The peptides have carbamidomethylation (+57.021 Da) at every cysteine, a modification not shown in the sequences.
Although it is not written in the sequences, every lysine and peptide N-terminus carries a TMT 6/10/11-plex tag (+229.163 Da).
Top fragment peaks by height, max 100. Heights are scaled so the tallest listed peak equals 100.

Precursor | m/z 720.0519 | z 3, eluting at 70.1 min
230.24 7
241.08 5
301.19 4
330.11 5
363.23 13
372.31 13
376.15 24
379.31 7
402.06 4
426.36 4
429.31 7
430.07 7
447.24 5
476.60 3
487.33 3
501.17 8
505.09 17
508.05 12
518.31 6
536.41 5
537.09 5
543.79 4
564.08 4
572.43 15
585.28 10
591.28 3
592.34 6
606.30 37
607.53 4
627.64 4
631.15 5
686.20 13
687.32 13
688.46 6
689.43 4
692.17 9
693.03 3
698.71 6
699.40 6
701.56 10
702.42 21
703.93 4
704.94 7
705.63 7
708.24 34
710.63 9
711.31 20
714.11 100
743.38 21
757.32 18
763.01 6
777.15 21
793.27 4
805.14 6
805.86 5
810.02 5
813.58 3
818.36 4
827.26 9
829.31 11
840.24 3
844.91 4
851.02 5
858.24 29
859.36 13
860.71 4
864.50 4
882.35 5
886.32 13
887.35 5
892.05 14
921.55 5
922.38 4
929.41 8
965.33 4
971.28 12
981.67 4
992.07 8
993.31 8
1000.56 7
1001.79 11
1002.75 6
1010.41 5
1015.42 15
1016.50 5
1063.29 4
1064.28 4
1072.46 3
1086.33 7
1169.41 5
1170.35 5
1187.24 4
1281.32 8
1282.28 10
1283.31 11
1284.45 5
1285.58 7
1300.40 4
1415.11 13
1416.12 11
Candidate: ATVGQAEEATIDHTEK
Match confidence: very high, 99%
Modified residues: only the fixed ones; Formula: C86[13C]8H154N22[15N]2O33; Monoisotopic mass: 2157.1319 Da; Intensity explained: 54%; Bond coverage: 14 of 15; Protein match: A-kinase anchor protein 5 (Akap5, D3YVF0); Measured neutral mass: 2157.134 Da
Peaks accounted for:
301.19 b1
372.31 y4++
376.15 y1
402.06 b2
501.17 b3
505.09 y2
508.05 b8++
543.79 b9++
572.43 y8++
585.28 b10-H2O++
606.30 y3
686.20 b5
701.56 y10++
708.24 b12++
714.11 p-H2O+++
743.38 y4
757.32 b6
777.15 b13++
827.26 b14++
829.31 y13++
858.24 y5
859.36 y5 isotope
886.32 b7
887.35 b7 isotope
892.05 b15++
929.41 y15++
971.28 y6
1015.42 b8
1016.50 b8 isotope
1072.46 y7
1086.33 b9

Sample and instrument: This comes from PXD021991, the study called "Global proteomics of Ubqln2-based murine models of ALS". Organisms in this study: Homo sapiens and Mus musculus. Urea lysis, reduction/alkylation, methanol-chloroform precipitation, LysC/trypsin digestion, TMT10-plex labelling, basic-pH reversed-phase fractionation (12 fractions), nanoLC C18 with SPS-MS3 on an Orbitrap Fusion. The sample: material: hippocampus; tmt channels: Ubqln2 knockout and wild type littermates mixed; method: TMT10-plex SPS-MS3, Orbitrap Fusion; fraction: 6. The sample was digested using trypsin. Which fragmentation method? CID. Fragments were measured at unit resolution, so match them within 0.5 m/z.